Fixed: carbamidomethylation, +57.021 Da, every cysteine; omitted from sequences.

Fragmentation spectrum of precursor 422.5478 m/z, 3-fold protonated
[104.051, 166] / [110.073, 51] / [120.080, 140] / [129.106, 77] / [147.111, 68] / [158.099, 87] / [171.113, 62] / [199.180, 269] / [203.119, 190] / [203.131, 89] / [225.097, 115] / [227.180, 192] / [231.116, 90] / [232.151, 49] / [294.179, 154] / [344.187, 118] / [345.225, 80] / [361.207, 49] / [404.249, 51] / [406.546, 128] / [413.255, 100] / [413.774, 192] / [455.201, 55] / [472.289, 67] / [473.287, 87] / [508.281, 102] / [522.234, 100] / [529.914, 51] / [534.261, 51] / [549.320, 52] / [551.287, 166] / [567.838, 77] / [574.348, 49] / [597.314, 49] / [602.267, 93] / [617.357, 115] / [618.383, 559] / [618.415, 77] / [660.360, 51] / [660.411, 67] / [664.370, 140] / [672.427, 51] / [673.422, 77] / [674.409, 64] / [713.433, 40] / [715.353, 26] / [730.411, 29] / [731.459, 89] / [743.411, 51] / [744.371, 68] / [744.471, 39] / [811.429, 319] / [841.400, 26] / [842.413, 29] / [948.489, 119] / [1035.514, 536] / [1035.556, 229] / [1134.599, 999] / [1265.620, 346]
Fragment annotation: 147.111: y1, 294.179: y2, 551.287: y4, 664.370: y5, 811.429: y6, 948.489: y7, 1035.514: y8, 1134.599: y9, 231.116: b2, 455.201: b4, 602.267: b5, 715.353: b6, 534.261: y4-17, 203.119: a2, 1265.620: parent, 225.097: internal-SH, 104.051: imm M, 110.073: imm H, 120.080: imm F
Sequence: MVSHFIQEFK (confidence 99%)
Modified residues: none; Chemical formula: C59H88N14O15S; Theoretical neutral mass: 1264.6274 Da; Bonds covered: 8 of 9; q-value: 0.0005

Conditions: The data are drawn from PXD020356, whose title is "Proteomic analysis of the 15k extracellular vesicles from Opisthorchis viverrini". Source organism: Opisthorchis viverrini. 15k EVs trypsin-shaved for surface peptides; sonicated to release cargo; pellet solubilised in Triton X-100/SDS for membrane proteins; SDS-PAGE in-gel digestion; Zip-Tip desalting; nanoLC C18 3-40% acetonitrile gradient; TripleTOF 6600 positive-mode IDA. Sample details: material: extracellular vesicles pelleting at 15,000 g (microvesicles); extract: EV cargo (luminal) proteins. The peptides come from proteins digested with trypsin. For these measurements the instrument was TripleTOF 6600.